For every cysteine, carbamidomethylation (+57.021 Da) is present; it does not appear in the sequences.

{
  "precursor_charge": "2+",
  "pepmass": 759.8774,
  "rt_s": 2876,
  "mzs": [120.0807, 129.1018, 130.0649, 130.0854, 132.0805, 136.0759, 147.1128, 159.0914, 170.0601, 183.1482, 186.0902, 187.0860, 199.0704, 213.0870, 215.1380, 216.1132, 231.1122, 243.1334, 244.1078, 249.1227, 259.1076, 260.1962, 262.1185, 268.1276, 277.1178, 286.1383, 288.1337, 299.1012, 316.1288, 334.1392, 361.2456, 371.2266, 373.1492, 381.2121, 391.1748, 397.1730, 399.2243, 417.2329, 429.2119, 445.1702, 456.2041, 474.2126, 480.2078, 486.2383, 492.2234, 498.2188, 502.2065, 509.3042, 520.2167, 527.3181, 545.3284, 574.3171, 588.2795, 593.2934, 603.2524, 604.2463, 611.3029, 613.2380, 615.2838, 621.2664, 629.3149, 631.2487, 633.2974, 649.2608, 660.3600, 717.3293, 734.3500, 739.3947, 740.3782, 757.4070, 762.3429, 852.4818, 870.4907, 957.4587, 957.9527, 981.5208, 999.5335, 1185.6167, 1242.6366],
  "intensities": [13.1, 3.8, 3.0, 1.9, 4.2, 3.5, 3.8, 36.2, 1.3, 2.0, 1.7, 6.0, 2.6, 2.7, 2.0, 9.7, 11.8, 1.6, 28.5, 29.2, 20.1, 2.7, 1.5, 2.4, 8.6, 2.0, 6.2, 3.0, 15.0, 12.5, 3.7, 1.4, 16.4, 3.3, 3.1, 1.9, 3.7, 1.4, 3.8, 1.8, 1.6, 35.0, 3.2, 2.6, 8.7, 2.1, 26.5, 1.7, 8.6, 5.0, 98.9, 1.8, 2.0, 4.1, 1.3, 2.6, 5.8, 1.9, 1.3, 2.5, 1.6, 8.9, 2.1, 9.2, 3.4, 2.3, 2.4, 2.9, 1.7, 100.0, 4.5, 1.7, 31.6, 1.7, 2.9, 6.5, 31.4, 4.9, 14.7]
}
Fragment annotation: 147.1128: y1 +K, 260.1962: y2 +L, 361.2456: y3 +T, 545.3284: y5 +PS, 660.3600: y6 +D, 757.4070: y7 +P, 870.4907: y8 +I, 999.5335: y9 +E, 1185.6167: y10 +W, 1242.6366: y11 +G, 277.1178: b2 +EF, 334.1392: b3 +G, 520.2167: b4 +W, 649.2608: b5 +E, 762.3429: b6 +I, 129.1018: y1-H2O, 130.0854: y1-NH3, 527.3181: y5-H2O, 739.3947: y7-H2O, 740.3782: y7-NH3, 852.4818: y8-H2O, 981.5208: y9-H2O, 259.1076: b2-H2O, 316.1288: b3-H2O, 502.2065: b4-H2O, 631.2487: b5-H2O, 249.1227: a2, 492.2234: a4, 621.2664: a5, 734.3500: a6, 213.0870: int PD, 215.1380: int TL, 216.1132: int GW-CO, 243.1334: int EI, 244.1078: int GW, 268.1276: int PST-H2O, 286.1383: int PST, 373.1492: int GWE, 391.1748: int FGW, 397.1730: int PDPS, 399.2243: int PSTL, 429.2119: int WEI, 498.2188: int PDPST, 611.3029: int PDPSTL, 120.0807: immonium F, 159.0914: immonium W
Putative peptide: EFGWEIPDPSTLK
Chance of being right: 0.99
Precursor mass error: +0.0 ppm
Matched intensity: 83%
Cleavages seen: 10 of 12
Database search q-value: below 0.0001
Species: Nezara viridula
Precursor neutral mass: 1517.740 Da
Stretches of unproven order: E1-F2, P9-S10

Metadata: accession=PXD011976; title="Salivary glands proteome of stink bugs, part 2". Sample source (organism): Nezara viridula. Recorded for this sample: material: salivary glands; sex and stage: mature female; extract: soluble protein extract, trypsin digest. Digested with trypsin. Instrument = Q Exactive Plus.